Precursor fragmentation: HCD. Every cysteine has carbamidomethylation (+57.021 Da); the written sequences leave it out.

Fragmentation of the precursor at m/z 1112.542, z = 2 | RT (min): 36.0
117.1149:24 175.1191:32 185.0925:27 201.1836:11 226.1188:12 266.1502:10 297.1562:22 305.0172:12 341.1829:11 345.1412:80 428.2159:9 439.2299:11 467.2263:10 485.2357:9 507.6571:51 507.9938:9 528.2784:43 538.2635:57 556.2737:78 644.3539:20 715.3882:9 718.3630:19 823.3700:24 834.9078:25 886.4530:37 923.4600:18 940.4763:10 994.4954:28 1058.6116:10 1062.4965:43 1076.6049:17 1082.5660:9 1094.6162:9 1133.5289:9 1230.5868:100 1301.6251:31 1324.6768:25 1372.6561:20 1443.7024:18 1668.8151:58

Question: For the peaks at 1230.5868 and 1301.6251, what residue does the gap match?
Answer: That is a gap of 71.0383, so it matches alanine (A) (residue mass 71.0371).

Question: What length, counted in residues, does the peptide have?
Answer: 26 residues in total.

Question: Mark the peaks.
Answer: 185.0925: b2, 226.1188: int(PQ), 266.1502: b3-H2O, 297.1562: int(APQ), 341.1829: b4, 345.1412: y4, 428.2159: b5, 439.2299: int(PQAAA), 467.2263: b6-H2O, 485.2357: b6, 528.2784: a7, 538.2635: b7-H2O, 556.2737: b7, 823.3700: y9, 834.9078: y19 2+, 923.4600: b11, 940.4763: b22 2+, 994.4954: b12, 1062.4965: y12, 1133.5289: y13, 1230.5868: y14, 1301.6251: y15, 1372.6561: y16, 1443.7024: y17, 1668.8151: y19

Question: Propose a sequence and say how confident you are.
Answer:
1) SPVGSGAPQAAAPAPAAHVAGNPGGD (confidence 99%)

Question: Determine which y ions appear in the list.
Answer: y4, y9, y12, y13, y14, y15, y16, y17 and y19.

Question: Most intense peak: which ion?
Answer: m/z 1230.5868 is due to y14, that is, the last 14 residues (PAPAAHVAGNPGGD), charge 1+.